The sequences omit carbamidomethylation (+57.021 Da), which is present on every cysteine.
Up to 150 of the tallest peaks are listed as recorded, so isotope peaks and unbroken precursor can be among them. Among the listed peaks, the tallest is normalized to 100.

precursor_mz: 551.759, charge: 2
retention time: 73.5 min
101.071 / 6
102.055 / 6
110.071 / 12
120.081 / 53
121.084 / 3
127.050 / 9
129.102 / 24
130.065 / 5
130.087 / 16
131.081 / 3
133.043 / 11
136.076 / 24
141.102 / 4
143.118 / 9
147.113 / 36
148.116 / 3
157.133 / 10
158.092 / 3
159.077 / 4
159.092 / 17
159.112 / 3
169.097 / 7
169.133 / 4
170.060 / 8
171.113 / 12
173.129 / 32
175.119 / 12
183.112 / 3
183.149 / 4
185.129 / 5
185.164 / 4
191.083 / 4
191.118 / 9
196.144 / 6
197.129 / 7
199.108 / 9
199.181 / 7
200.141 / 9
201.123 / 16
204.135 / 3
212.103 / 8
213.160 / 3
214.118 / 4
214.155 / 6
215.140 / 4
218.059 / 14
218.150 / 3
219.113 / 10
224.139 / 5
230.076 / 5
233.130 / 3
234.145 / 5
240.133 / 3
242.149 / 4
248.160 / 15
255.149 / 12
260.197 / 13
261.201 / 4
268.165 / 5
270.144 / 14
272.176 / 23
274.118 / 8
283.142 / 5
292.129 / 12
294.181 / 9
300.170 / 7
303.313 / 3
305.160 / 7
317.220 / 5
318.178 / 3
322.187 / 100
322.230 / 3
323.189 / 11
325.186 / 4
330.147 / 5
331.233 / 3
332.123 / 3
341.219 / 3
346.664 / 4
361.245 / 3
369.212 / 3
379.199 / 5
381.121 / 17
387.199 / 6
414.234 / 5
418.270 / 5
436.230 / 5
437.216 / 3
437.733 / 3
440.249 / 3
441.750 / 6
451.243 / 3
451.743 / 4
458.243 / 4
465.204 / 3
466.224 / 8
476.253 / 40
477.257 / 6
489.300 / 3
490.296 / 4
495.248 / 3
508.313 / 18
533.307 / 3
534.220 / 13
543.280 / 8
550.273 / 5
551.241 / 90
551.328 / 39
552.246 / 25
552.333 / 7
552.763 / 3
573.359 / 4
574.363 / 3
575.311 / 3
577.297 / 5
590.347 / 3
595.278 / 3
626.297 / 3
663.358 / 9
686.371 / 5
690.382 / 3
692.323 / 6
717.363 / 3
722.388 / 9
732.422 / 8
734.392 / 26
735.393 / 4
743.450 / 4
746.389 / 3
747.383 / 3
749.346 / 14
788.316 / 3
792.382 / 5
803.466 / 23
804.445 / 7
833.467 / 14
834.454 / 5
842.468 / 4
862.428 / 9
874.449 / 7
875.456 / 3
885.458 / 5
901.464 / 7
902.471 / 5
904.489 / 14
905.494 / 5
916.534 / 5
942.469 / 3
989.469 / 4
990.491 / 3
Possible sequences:
#1 CGYFVPMTK [99%]
Monoisotopic mass: 1101.4987 Da | Bond coverage: 7 of 8 | Measured neutral mass: 1101.503 Da | Residues whose order the peaks leave open: F4-V5
Peak assignments:
mz,ion
120.08,imm F
121.08,imm F M+1
129.10,y1-H2O
130.09,y1-NH3
133.04,a1
136.08,imm Y
147.11,y1
148.12,y1 M+1
218.06,b2
248.16,y2
330.15,internal PMT
379.20,y3
381.12,b3
458.24,y4-H2O
476.25,y4
477.26,y4 M+1
722.39,y6
885.46,y7
942.47,y8

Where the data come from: The digestion used trypsin. Precursor fragmentation: HCD.